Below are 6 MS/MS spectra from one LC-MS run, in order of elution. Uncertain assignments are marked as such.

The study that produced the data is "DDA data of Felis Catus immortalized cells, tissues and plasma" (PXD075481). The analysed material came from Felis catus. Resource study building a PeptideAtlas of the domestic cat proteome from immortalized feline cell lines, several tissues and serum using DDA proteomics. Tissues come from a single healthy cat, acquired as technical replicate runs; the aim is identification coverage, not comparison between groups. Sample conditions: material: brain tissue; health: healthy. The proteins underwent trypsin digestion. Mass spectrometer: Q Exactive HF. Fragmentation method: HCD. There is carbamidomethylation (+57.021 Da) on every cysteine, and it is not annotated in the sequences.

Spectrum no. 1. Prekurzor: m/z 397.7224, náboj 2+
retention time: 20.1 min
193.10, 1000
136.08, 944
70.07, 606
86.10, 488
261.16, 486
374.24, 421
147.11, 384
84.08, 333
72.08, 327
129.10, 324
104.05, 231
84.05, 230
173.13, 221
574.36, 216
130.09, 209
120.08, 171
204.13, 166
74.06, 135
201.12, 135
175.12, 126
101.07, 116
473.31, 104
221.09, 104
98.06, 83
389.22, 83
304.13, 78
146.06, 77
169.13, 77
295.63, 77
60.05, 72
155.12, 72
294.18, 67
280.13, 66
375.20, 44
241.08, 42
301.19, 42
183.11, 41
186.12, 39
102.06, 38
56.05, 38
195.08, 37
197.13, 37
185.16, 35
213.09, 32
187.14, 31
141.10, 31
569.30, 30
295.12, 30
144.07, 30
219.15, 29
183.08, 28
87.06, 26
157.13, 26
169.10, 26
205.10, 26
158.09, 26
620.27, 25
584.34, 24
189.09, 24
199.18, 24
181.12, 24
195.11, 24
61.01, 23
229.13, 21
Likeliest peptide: GYTVLGGK - 0.99
Peak labels: y1 at 147.11, y2 at 204.13, y3 at 261.16, y4 at 374.24, y5 at 473.31, y6 at 574.36, b2 at 221.09, y1-H2O at 129.10, y1-NH3 at 130.09, y2-H2O at 186.12, b3-H2O at 304.13, a2 at 193.10, internal TV-CO at 173.13, internal TV-H2O at 183.11, internal TV at 201.12, imm(V) at 72.08, imm(T) at 74.06, imm(K-NH3) at 84.08, imm(L/I) at 86.10, imm(Y) at 136.08

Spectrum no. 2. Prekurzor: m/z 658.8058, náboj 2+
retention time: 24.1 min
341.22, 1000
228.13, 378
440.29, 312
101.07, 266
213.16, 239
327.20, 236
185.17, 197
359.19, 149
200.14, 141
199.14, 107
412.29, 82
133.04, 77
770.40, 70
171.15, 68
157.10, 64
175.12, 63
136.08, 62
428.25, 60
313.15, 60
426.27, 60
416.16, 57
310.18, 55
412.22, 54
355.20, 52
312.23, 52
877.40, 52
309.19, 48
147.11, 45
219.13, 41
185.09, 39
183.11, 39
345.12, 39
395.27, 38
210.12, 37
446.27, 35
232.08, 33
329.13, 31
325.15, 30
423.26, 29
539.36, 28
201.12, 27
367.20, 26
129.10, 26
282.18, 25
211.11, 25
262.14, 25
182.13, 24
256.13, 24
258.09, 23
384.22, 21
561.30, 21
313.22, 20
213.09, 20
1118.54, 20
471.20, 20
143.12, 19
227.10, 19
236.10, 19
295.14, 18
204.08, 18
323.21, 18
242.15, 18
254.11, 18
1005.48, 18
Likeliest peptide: SPCAMPSQVPDK - 0.90
Peak labels: y1 at 147.11, y2 at 262.14, y3 at 359.19, y7 at 770.40, b2 at 185.09, b3 at 345.12, b4 at 416.16, y1-H2O at 129.10, a2 at 157.10, imm(Q) at 101.07, imm(C(cam)) at 133.04

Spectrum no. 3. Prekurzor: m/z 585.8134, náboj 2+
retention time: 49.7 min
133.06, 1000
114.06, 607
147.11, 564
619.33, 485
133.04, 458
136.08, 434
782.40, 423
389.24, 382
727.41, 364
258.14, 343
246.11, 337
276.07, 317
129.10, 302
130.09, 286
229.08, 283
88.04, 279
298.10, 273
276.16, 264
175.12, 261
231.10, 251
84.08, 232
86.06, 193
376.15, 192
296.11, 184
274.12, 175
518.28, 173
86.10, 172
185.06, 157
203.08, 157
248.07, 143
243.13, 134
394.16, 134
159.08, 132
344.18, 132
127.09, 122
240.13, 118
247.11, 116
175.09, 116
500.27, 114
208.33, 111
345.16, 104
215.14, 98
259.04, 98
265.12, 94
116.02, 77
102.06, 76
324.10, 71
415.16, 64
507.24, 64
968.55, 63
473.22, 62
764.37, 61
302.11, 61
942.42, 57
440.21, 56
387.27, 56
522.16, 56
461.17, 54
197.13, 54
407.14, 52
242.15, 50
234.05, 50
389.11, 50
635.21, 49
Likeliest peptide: AMAAVPQDVIR - 0.90
Peak labels: y1 at 175.12, y3 at 387.27, y6 at 727.41, y9 at 968.55, b2 at 203.08, b3 at 274.12, b4 at 345.16, a2 at 175.09, imm(L/I) at 86.10, imm(D) at 88.04

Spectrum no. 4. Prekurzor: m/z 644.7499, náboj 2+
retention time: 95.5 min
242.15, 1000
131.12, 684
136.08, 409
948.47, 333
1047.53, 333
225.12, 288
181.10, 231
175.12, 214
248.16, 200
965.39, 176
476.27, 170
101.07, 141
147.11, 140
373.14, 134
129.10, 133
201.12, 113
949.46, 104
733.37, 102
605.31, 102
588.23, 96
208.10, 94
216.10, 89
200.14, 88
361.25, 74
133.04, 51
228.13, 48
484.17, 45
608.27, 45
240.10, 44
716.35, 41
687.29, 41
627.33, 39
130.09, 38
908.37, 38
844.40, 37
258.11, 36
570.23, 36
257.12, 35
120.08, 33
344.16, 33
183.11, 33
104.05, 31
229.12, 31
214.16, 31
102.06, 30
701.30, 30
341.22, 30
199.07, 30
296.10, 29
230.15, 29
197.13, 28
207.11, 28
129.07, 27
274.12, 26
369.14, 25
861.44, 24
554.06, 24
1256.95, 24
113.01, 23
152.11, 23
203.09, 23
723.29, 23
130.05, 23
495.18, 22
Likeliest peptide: YCGGQDLCCR - 0.90
Peak labels: y1 at 175.12, y3 at 495.18, y4 at 608.27, y5 at 723.29, y7 at 908.37, y8 at 965.39, a2 at 296.10, imm(Q) at 101.07, imm(C(cam)) at 133.04, imm(Y) at 136.08
Probable co-eluting peptide: LQVSQQEDITK, 2+, precursor 644.84. Ions: y1 at 147.11, b2 at 242.15, y2 at 248.16, b3 at 341.22, y3 at 361.25, y4 at 476.27, y5 at 605.31, y7 at 861.44, y8 at 948.47, y9 at 1047.53

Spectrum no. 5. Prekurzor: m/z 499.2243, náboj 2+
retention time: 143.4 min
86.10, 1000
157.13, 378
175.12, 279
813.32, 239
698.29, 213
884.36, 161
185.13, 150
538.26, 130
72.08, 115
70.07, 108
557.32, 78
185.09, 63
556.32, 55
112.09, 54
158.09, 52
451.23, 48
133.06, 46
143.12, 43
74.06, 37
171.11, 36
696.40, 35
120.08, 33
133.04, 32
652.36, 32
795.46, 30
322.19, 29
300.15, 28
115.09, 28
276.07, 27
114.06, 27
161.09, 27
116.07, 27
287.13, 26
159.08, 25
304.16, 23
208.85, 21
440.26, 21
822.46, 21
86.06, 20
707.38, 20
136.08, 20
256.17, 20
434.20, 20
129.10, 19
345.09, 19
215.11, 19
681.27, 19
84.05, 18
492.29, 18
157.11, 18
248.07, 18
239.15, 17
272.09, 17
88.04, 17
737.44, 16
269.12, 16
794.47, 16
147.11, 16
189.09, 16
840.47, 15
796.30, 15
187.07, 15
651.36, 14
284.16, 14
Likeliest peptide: LADCSFER - 0.99
Peak labels: y1 at 175.12, y2 at 304.16, y3 at 451.23, y4 at 538.26, y5 at 698.29, y6 at 813.32, y7 at 884.36, b2 at 185.13, b3 at 300.15, y1-H2O at 157.11, y1-NH3 at 158.09, y2-NH3 at 287.13, y3-NH3 at 434.20, y5-NH3 at 681.27, y6-NH3 at 796.30, a2 at 157.13, internal AD-CO at 159.08, internal AD at 187.07, internal CS at 248.07, internal DC at 276.07, imm(E-H2O) at 84.05, imm(L/I) at 86.10, imm(D) at 88.04, imm(R-NH3) at 112.09, imm(F) at 120.08, imm(C(cam)) at 133.04

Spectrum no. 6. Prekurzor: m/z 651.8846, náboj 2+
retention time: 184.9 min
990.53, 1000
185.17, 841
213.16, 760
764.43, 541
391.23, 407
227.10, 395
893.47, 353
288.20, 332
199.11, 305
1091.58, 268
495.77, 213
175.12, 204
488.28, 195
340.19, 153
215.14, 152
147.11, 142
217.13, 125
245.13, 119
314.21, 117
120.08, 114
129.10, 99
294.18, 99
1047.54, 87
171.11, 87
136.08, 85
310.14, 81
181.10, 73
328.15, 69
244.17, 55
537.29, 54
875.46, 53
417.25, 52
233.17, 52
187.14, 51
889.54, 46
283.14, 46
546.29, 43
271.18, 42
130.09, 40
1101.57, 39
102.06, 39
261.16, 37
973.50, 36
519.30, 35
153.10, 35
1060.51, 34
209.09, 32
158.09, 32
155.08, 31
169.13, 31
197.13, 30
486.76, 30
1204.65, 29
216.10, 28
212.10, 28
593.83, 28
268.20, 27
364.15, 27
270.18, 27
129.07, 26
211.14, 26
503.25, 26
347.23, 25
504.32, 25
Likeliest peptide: AGATISTLAGLSLK - 0.55
Peak labels: y1 at 147.11, y3 at 347.23, y9 at 889.54, b2 at 129.07, y1-H2O at 129.10, y1-NH3 at 130.09, b4-H2O at 283.14
Probable co-eluting peptide: VLTPELYAELR, 2+, precursor 652.37. Ions: y1 at 175.12, b2 at 213.16, y2 at 288.20, b3 at 314.21, y3 at 417.25, y4 at 488.28, y6 at 764.43, y7 at 893.47, y8 at 990.53, y9 at 1091.58, y10 at 1204.65